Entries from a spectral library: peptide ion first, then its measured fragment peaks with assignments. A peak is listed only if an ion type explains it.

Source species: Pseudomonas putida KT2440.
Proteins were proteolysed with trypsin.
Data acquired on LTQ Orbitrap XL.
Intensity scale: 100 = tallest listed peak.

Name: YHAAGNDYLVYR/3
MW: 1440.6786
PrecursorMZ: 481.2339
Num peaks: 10
110.07 23 imm H
136.08 100 imm Y
175.12 29 y1
301.13 20 b2
321.16 7 y2-NH3
338.18 21 y2
372.17 13 b3
437.25 47 y3
550.33 54 y4
729.30 27 b7
Confidence: almost certain